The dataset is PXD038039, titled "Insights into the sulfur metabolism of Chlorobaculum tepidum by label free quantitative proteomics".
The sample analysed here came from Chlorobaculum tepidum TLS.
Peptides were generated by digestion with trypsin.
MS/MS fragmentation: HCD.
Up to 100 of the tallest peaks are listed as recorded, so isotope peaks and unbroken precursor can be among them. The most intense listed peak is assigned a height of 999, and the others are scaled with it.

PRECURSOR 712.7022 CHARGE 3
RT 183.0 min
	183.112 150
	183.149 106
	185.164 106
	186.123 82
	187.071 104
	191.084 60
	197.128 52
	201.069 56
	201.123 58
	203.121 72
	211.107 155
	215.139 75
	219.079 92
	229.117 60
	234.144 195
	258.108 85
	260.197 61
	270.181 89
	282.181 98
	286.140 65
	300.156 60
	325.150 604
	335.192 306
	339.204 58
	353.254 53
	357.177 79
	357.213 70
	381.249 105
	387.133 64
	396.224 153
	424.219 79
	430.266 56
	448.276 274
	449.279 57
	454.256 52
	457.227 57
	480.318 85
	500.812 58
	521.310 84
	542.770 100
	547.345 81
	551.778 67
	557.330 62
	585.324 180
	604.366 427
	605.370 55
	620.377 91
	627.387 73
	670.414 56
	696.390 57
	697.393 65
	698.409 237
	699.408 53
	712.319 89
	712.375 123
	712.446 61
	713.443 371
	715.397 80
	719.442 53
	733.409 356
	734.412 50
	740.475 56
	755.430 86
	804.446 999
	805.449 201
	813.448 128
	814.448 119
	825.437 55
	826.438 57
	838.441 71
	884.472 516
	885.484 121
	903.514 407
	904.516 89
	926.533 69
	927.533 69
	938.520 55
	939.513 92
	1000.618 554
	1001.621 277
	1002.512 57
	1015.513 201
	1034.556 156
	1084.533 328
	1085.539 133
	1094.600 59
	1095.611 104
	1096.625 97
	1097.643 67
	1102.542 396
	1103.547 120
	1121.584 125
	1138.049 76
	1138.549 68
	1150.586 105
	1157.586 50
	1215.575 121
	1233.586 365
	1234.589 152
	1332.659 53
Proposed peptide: KLDEVIGEMSMVAEGVLTSK [firm]
Modifications: none; Formula: C91H158N22O32S2; Theoretical neutral mass: 2135.0854 Da; Error: -0.3 ppm; Bond coverage: 15 of 19; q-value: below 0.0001; Measured neutral mass: 2135.085 Da
Explained peaks: 234.144 y(2) | 335.192 y(3) | 448.276 y(4) | 547.345 y(5) | 604.366 y(6) | 733.409 y(7) | 804.446 y(8) | 903.514 y(9) | 1034.556 y(10) | 1121.584 y(11) | 357.213 b(3) | 585.324 b(5) | 698.409 b(6) | 755.430 b(7) | 884.472 b(8) | 1015.513 b(9) | 1102.542 b(10) | 551.778 b(10)^2 | 1233.586 b(11) | 1332.659 b(12) | 430.266 y(4)-18 | 715.397 y(7)-18 | 339.204 b(3)-18 | 1084.533 b(10)-18 | 542.770 b(10)-18^2 | 1215.575 b(11)-18 | 557.330 a(5) | 670.414 a(6) | 187.071 GE internal | 191.084 MS-28 internal | 197.128 LT-18 internal | 201.069 MS-18 internal | 201.123 LD-28 internal | 215.139 LT internal | 219.079 MS internal | 229.117 LD internal | 258.108 AEG internal | 270.181 VIG internal | 286.140 EGV internal | 300.156 IGE internal | 357.177 VAEG internal | 457.227 LDEV internal | 449.279 y(4)+i | 605.370 y(6)+i | 734.412 y(7)+i | 805.449 y(8)+i | 904.516 y(9)+i | 1085.539 b(10)-18+i | 1103.547 b(10)+i | 1234.589 b(11)+i
Probably mixed in: KLTVEQNILGVLEFTTLSK, 3+, precursor 711.74. Ions: 696.390 y(6) | 699.408 b(6) | 813.448 b(7) | 825.437 y(7) | 926.533 b(8) | 938.520 y(8)